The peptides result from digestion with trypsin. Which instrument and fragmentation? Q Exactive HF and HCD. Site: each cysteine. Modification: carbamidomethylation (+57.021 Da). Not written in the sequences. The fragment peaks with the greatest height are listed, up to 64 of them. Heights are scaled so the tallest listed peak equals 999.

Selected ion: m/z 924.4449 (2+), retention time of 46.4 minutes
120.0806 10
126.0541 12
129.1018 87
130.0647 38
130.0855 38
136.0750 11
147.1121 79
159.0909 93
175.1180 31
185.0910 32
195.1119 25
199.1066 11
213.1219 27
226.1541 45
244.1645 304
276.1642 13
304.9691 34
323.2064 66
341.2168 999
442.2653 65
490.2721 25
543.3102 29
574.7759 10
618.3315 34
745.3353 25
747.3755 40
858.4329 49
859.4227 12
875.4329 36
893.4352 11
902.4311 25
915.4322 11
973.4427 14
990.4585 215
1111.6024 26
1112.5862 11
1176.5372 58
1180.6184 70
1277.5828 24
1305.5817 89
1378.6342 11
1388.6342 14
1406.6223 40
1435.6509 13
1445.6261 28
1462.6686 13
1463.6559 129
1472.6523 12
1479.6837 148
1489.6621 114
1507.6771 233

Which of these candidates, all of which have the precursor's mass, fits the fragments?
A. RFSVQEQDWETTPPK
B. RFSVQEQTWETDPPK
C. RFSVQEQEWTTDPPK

Result: A, RFSVQEQDWETTPPK. b and y ions matched in the spectrum: 15 for A, 8 for B and 8 for C.

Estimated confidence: very strong
Peak labels:
120.0806  immonium F
129.1018  y1-H2O
130.0855  y1-NH3
147.1121  y1
159.0909  immonium W
195.1119  internal PP
199.1066  internal TP
226.1541  y2-H2O
244.1645  y2
323.2064  y3-H2O
341.2168  y3
442.2653  y4
490.2721  b4
543.3102  y5
618.3315  b5
745.3353  b12-H2O^2
747.3755  b6
858.4329  y7
875.4329  b7
915.4322  precursor-H2O^2
990.4585  b8
1176.5372  b9
1277.5828  a10
1305.5817  b10
1378.6342  a11
1406.6223  b11
1479.6837  a12
1489.6621  b12-H2O
1507.6771  b12